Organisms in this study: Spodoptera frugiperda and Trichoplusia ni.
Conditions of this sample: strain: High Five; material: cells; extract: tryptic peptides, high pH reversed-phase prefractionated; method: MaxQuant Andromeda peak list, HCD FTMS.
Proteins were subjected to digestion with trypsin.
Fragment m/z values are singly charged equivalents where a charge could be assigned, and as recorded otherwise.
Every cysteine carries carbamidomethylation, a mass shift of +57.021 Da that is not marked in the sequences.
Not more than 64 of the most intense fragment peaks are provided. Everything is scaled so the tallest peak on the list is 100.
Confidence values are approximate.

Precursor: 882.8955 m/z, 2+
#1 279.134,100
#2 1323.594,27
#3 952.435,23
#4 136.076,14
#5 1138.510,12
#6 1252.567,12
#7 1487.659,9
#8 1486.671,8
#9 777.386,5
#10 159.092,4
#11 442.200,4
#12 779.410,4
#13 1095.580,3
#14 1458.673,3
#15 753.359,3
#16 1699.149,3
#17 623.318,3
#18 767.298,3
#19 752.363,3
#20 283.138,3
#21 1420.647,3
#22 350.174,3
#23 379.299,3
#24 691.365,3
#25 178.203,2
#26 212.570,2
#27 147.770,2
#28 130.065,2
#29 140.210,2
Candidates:
1. GSLEVHEEAWNAYPY (99%)
Modified residues: none
Elemental formula: C81H109N19O26
Monoisotopic mass: 1763.7791 Da
Neutral mass: 1763.776 Da
Cleavage: one end was not made by the enzyme
Residues whose order the peaks leave open: G1-H6, E8-A9, P14-Y15
Fragment ions: 279.134 (y2), 442.200 (y3), 623.318 (b6), 752.363 (b7), 952.435 (b9), 1138.510 (b10), 1252.567 (b11), 1323.594 (b12), 1486.671 (b13), 1458.673 (a13), 136.076 (imm Y), 159.092 (imm W)